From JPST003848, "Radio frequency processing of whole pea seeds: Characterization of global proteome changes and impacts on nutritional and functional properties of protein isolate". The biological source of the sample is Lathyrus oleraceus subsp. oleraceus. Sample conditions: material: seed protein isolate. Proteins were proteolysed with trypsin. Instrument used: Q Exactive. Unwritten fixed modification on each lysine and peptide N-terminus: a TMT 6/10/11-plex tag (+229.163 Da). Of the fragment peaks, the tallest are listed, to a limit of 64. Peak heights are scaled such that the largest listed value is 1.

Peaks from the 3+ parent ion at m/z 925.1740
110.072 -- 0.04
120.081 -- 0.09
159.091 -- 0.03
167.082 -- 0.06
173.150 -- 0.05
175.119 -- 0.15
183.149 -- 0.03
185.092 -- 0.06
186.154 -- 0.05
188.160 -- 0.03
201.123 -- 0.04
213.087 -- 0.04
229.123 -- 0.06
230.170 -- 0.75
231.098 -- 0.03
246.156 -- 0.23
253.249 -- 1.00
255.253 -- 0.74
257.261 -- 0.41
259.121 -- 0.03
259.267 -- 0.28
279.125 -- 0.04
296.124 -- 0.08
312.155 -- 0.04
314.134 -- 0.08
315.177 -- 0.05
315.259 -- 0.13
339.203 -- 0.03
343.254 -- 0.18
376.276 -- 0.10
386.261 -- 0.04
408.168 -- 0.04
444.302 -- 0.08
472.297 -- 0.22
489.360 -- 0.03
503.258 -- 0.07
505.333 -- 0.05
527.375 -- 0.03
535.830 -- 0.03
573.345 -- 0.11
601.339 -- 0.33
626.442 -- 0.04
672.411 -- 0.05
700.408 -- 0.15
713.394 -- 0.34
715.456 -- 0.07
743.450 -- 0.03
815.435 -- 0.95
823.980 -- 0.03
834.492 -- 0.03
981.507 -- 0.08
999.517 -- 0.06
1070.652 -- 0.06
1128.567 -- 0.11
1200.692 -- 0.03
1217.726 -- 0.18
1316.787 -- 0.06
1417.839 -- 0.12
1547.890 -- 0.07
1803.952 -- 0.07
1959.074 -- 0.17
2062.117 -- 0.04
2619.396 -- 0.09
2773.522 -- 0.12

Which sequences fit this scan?
LEEVDPSEVETVFKPLGAEAR
Conf.: secure

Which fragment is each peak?
120.081 is imm(F), 167.082 is int. PS-H2O, 175.119 is y_1, 185.092 is int. PS, 201.123 is int. TV, 213.087 is int. DP, 230.170 is tag ion, 231.098 is int. ET, 246.156 is y_2, 296.124 is int. PSE-H2O, 312.155 is int. VDP, 314.134 is int. PSE, 315.259 is a_1, 339.203 is int. PLGA, 343.254 is b_1, 444.302 is a_2, 472.297 is b_2, 503.258 is y_5, 505.333 is int. FK, 535.830 is y_8++, 573.345 is a_3, 601.339 is b_3, 672.411 is a_4, 700.408 is b_4, 713.394 is y_7, 815.435 is b_5, 981.507 is b_7-H2O, 999.517 is b_7, 1070.652 is y_8, 1128.567 is b_8, 1200.692 is y_9-NH3, 1217.726 is y_9, 1316.787 is y_10, 1417.839 is y_11, 1959.074 is y_16

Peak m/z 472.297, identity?
m/z 472.297 is assigned as b_2, that is, the first 2 residues (LE), charge 1+.

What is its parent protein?
3-hydroxyisobutyryl-CoA hydrolase (KIW84_070375, A0A9D4VHU9, Pisum sativum), residues 408 to 428.

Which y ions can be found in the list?
y1, y2, y5, y7, y8, y9, y10, y11 and y16.